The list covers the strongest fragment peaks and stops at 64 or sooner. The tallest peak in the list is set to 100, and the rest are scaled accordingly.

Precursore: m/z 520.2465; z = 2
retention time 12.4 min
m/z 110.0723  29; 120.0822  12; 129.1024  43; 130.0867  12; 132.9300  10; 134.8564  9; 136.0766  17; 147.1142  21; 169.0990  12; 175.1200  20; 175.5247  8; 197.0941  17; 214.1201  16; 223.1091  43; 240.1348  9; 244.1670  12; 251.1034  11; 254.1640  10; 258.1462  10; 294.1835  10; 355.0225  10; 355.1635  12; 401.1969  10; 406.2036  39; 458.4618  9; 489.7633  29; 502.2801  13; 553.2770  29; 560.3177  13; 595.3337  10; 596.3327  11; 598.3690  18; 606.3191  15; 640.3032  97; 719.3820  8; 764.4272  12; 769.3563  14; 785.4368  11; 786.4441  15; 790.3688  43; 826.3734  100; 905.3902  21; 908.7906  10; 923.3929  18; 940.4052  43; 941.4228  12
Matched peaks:
175.1200  y1 +R
406.2036  y4 +SSG
553.2770  y5 +F
640.3032  y6 +S
769.3563  y7 +E
826.3734  y8 +G
940.4052  y9 +N
214.1201  b2 +VN
923.3929  y9-17
197.0941  b2-17
120.0822  imm(F)
Likeliest peptide: VNGESFSSGR 99%
Modified residues: none
Elemental formula: C42H66N14O17
Precursor mass error: +5.2 ppm
Intensity explained: 43%
Bonds covered: 7 of 9
Measured neutral mass: 1038.478 Da

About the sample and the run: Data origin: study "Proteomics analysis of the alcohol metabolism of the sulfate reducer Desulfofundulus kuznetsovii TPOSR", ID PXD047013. The origin of the sample is Desulfofundulus sp. TPOSR. The sample: strain: TPOSR (DSM 110707); genome: GCF_011393055.1; material: cells; treatment: lactate (20 mM) as electron donor; time: mid-exponential phase. Protein cleavage by trypsin. Note that the data were acquired on Orbitrap Exploris 480 with HCD fragmentation.